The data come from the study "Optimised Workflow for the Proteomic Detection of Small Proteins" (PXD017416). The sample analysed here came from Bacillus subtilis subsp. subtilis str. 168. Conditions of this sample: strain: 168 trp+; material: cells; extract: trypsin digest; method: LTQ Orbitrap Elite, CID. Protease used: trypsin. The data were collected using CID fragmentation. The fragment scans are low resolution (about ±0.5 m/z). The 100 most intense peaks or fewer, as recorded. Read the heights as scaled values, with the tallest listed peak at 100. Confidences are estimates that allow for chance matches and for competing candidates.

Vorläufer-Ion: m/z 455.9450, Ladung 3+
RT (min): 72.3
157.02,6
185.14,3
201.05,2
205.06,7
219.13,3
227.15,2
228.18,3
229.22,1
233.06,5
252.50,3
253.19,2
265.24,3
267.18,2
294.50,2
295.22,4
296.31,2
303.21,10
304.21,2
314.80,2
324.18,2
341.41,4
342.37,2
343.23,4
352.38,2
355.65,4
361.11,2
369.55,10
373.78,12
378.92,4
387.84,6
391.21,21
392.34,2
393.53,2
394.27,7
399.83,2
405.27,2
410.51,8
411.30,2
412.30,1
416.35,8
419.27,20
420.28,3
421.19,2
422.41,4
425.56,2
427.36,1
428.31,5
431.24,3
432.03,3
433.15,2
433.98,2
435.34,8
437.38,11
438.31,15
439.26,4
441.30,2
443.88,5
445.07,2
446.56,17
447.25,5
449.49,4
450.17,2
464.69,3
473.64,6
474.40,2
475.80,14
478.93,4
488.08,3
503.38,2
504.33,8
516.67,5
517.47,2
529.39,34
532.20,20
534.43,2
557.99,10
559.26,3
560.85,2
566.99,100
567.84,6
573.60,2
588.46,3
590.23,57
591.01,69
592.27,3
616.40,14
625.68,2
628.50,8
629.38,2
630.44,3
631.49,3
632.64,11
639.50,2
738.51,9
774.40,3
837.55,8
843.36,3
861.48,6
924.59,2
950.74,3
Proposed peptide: [Carbamidomethyl]-IKPENVVIIGAR
Reliability: medium, 65%
Observed mass: 1364.813 Da
Fragment matches:
mz,ion
529.39,y5
419.27,b7 2+
532.20,b9 2+
475.80,b8 2+
303.21,y3
369.55,b6 2+
738.51,b6
628.50,y6
416.35,y4
837.55,b7
228.18,y2-H2O
534.43,y10 2+
314.80,y6 2+
629.38,y6 isotope